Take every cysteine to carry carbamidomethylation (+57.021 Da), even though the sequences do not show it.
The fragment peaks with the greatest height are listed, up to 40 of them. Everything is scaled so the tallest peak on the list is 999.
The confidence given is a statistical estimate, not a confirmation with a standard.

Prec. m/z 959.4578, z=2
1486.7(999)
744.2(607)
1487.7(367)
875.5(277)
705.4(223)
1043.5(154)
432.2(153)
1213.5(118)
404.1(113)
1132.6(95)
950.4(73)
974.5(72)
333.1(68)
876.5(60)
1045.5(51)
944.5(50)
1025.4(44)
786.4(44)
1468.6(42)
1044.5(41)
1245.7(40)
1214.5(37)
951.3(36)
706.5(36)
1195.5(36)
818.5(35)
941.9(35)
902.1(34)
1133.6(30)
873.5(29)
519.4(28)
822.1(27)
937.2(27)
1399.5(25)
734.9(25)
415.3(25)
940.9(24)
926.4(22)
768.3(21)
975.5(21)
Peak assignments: 519.4 = y5, 705.4 = y7 +GE, 818.5 = y8 +I, 875.5 = y9 +G, 974.5 = y10 +V, 1045.5 = y11 +A, 1132.6 = y12 +S, 1245.7 = y13 +L, 1486.7 = y16 +PGS, 744.2 = y16 2+, 822.1 = y18 2+ +GV, 902.1 = y19 2+ +C, 333.1 = b3 +DCG, 432.2 = b4 +V, 786.4 = b8, 873.5 = b9 +S, 944.5 = b10 +A, 1043.5 = b11 +V, 1213.5 = b13 +GI, 734.9 = y16-H2O 2+, 768.3 = b8-H2O, 926.4 = b10-H2O, 1025.4 = b11-H2O, 1195.5 = b13-H2O, 404.1 = a4, 706.5 = y7 13C, 876.5 = y9 13C, 975.5 = y10 13C, 1044.5 = b11 13C, 1133.6 = y12 13C, 1214.5 = b13 13C, 1487.7 = y16 13C
Best match: DCGVPGSLSAVGIGEGDLSK
How sure: confident
Modified residues: only the fixed ones
Elemental formula: C79H132N22O31S
Monoisotopic mass: 1916.9150 Da
Error: -7.2 ppm
Explained intensity: 93%
Backbone bonds with an ion: 12 of 19
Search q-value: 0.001
From protein: Alcohol dehydrogenase 2 (pRL100103, Q1M843)
Organism: Rhizobium johnstonii
Neutral mass: 1916.901 Da

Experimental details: Sample species: Rhizobium johnstonii 3841. Recorded for this sample: strain: 3841; material: bacterial cells (nodule bacteroids mixed with free-living cells); mix: unlabelled pea nodule bacteroids vs 15N-labelled free-living cells (AMS with succinate). Digested with trypsin. Spectra from LTQ Orbitrap, fragmentation method CID. Fragment tolerance: 0.5 m/z.